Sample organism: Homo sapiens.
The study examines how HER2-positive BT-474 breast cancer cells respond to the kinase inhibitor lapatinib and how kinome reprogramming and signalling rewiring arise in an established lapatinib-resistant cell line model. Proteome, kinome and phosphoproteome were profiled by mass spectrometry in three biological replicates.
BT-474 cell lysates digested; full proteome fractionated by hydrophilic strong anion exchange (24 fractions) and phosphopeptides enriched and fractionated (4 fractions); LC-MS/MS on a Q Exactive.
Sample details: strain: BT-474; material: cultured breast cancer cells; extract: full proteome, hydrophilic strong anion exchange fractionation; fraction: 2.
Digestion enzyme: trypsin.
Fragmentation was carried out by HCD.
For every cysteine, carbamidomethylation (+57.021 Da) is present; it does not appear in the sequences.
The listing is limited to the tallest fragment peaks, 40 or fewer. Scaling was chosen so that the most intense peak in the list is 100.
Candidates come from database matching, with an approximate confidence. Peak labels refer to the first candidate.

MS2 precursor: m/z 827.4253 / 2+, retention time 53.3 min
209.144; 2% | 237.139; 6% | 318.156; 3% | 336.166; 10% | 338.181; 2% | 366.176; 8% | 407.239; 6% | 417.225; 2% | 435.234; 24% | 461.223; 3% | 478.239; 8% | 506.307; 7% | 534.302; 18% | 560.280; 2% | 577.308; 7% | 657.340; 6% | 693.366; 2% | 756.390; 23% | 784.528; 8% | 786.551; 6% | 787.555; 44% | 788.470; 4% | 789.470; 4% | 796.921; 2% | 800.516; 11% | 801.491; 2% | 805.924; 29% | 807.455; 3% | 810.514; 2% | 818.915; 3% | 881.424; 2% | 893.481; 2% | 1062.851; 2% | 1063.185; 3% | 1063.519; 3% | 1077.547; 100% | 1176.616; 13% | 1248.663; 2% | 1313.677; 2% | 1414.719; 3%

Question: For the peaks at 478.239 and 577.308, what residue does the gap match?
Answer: Taking the difference yields 99.069, in agreement with valine (V), residue mass 99.068.

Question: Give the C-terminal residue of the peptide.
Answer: Arginine, symbol R.

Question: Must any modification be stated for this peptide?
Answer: Yep: carbamylation on the N-terminus.

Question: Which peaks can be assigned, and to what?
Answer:
1077.547 → y9
435.234 → int(PTHV)
756.390 → y13^2
1176.616 → y10
336.166 → int(PTH)
478.239 → b4
577.308 → b5
657.340 → y11^2
1414.719 → y12
318.156 → int(PTH-H2O)
818.915 → prec-NH3^2
1313.677 → y11
881.424 → y7
338.181 → y2

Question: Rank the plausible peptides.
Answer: [Carbamyl]-VPTHVPVCVLGNYR 0.99

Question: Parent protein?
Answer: Rab-like protein 6 (RABL6, Q3YEC7), residues 165 to 178.